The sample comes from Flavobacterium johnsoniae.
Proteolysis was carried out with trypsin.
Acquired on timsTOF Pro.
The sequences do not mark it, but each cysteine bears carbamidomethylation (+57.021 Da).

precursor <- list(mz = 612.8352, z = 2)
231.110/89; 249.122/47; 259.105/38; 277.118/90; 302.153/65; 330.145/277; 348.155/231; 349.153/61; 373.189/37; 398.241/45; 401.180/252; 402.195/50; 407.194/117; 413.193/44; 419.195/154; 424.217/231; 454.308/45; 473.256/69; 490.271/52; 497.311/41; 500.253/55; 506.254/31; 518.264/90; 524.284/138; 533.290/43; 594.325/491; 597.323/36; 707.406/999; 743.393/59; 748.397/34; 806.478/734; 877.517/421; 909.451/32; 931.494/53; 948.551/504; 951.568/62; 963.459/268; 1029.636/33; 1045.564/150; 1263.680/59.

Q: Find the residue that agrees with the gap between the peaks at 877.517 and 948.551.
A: Gap 71.034: alanine (A), residue mass 71.037.

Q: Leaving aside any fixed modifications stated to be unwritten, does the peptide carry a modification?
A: None to report.

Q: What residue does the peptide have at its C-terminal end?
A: Residue: lysine (K).

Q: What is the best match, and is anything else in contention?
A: EFAAVLAVNYK (very strong, 99%)

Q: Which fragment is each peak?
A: a2 at 249.122; b2-H2O at 259.105; b2 at 277.118; b3-H2O at 330.145; b3 at 348.155; int. LAVN at 398.241; b4-H2O at 401.180; y3-NH3 at 407.194; b4 at 419.195; y3 at 424.217; b5-H2O at 500.253; y4-NH3 at 506.254; b5 at 518.264; y5 at 594.325; y6 at 707.406; y7 at 806.478; y8 at 877.517; y9 at 948.551